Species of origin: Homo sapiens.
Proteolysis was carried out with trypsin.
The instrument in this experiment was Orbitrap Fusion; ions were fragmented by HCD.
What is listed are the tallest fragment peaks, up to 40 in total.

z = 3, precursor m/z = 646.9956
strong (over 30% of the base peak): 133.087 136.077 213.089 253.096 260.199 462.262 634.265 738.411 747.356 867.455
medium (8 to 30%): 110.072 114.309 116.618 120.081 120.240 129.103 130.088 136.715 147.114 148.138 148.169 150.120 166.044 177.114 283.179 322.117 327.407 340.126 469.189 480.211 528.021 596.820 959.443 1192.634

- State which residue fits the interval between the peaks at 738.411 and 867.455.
  They sit 129.044 apart, and that matches glutamate (E) (residue mass 129.043).

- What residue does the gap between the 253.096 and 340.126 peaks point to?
  Delta = 87.030; match: serine (S) (residue mass 87.032).

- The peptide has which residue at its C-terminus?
  Lysine, symbol K.

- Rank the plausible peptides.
  DHSFFIPDIEYLSDIK (0.99)

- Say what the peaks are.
  110.072: imm(H) | 120.081: imm(F) | 129.103: y1-H2O | 130.088: y1-NH3 | 136.077: imm(Y) | 147.114: y1 | 213.089: internal PD | 253.096: b2 | 260.199: y2 | 322.117: b3-H2O | 340.126: b3 | 462.262: y4 | 469.189: b4-H2O | 596.820: y10++ | 634.265: b5 | 738.411: y6 | 747.356: b6 | 867.455: y7 | 959.443: b8 | 1192.634: y10

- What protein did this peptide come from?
  Cytoplasmic 60S subunit biogenesis factor ZNF622 (ZNF622, Q969S3), residues 274 to 289.

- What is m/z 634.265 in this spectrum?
  It is b5 at m/z 634.265: the first 5 residues (DHSFF), charge 1+.

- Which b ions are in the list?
  b2, b3, b5, b6 and b8.

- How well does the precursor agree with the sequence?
  Taking 646.9876 as the calculated m/z, the error equals +12.3 ppm.